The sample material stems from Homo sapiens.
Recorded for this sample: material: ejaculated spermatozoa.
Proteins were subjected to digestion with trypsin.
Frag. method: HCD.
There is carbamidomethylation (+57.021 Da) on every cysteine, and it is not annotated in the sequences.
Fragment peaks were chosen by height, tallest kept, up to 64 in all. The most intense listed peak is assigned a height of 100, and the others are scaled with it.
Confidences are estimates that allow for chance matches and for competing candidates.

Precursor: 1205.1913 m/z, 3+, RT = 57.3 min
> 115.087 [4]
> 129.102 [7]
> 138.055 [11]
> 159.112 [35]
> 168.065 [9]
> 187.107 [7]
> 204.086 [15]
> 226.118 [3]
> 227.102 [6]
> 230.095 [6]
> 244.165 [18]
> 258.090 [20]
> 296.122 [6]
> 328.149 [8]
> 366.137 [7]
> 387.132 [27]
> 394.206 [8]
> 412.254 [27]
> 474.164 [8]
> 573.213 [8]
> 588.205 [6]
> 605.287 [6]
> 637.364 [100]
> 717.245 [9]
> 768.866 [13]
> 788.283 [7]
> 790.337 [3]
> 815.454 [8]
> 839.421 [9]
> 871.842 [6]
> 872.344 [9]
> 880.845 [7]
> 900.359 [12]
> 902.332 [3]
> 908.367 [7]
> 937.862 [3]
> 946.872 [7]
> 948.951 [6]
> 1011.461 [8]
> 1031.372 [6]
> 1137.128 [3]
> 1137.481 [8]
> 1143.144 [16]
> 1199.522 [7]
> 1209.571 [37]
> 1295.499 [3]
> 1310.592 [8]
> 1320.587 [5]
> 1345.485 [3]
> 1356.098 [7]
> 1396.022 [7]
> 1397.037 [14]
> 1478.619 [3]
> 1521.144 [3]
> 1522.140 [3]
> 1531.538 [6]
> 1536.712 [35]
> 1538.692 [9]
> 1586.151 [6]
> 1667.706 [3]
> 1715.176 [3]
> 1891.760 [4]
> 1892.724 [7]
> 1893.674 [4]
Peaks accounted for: 129.102 -> y_1-H2O, 159.112 -> a_2, 187.107 -> b_2, 226.118 -> int(PQ), 227.102 -> int(PE), 230.095 -> int(PC-CO), 244.165 -> y_2, 258.090 -> int(PC), 328.149 -> int(PET), 387.132 -> int(PCE), 394.206 -> int(PQPA), 412.254 -> y_4, 474.164 -> int(PCES), 573.213 -> int(PTGDSD), 588.205 -> int(PCESN), 605.287 -> y_12²⁺, 637.364 -> y_6, 717.245 -> int(PCESNE), 768.866 -> y_15²⁺, 839.421 -> y_8, 948.951 -> y_18²⁺, 1011.461 -> y_10, 1143.144 -> y_32³⁺, 1199.522 -> prec-NH3³⁺, 1209.571 -> y_12, 1320.587 -> y_25²⁺, 1356.098 -> y_26²⁺, 1536.712 -> y_15
Top hit: SVPCESNEANEANEAN(deam)KTMPETPTGDSDPQPAPK
P(correct): 35%
Could also be: SVPCESNEAN(deam)EANEANKTMPETPTGDSDPQPAPK (25%); SVPCESNEANEAN(deam)EANKTMPETPTGDSDPQPAPK (25%)
The fragments leave the site open.
Organism: Homo sapiens; Precursor neutral mass: 3612.552 Da